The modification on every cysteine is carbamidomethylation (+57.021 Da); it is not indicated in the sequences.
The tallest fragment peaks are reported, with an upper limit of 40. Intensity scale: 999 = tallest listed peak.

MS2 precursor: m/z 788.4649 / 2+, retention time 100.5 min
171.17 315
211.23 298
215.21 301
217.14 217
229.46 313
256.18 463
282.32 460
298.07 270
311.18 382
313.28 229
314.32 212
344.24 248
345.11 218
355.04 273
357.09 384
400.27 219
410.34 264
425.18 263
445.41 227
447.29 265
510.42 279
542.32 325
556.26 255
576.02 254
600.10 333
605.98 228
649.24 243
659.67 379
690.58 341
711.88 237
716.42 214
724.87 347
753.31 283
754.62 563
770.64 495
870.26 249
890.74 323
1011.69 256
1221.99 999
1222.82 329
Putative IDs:
#1 AALVPLADAVIAAGAPR, fairly confident
Mods: none; Molecular formula: C71H122N20O20; Monoisotopic mass: 1574.9144 Da; Explained intensity: 29%; Bond coverage: 7 of 16; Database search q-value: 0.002; Protein's organism: Deinococcus radiodurans; Precursor neutral mass: 1574.915 Da; Residues the ladder does not order: A2-L3, P5-L6, A7-A9, V10-I11, G14-R17
Fragment annotation: b_3 = 256.18, b_4 = 355.04, y_4 = 400.27, y_6 = 542.32, y_16++ = 753.31, y_8 = 754.62, y_11 = 1011.69, y_13 = 1221.99, y_13 isotope = 1222.82

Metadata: The digesting enzyme was trypsin. These are HCD spectra. Fragment masses are of low resolution, good to about 0.5 m/z.